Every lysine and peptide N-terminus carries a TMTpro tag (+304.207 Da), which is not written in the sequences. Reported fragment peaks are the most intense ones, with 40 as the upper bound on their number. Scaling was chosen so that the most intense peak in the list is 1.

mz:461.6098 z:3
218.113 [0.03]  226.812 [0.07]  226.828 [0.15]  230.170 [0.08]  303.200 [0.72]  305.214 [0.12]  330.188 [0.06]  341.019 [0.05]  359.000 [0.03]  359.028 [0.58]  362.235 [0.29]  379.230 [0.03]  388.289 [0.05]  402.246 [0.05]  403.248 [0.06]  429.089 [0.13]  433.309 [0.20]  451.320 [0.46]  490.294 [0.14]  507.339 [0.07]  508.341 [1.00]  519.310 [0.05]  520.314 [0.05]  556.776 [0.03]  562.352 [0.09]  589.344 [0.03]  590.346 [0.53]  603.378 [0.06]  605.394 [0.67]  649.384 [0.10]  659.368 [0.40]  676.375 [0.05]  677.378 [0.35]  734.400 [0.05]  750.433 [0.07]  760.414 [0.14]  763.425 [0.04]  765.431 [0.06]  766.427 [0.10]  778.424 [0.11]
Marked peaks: [(303.200, "y3++"), (305.214, "cleaved tag"), (362.235, "b1"), (433.309, "a2"), (451.320, "y1"), (508.341, "y2"), (562.352, "a3"), (590.346, "b3"), (605.394, "y3"), (649.384, "a4"), (659.368, "b4-H2O"), (677.378, "b4"), (750.433, "a5"), (760.414, "b5-H2O"), (778.424, "b5")]
Top candidate: GVESTPGK
Probability: 98%
Other possibilities: none in contention
Modified residues: only the fixed ones | Mass error: +1.0 ppm | Intensity explained: 71% | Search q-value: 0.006 | Organism: Bdellovibrio bacteriovorus | Order not shown by the fragments: V2-E3

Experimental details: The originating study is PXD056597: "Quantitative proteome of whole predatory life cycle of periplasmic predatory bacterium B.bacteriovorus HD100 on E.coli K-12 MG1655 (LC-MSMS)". Sample organism: Bdellovibrio bacteriovorus HD100. The sample: strain: HD100 and K-12 MG1655; material: cell pellet; genotype: wild type; medium: Ca/HEPES buffer. The proteins had been digested by trypsin. For these measurements the instrument was Orbitrap Fusion Lumos.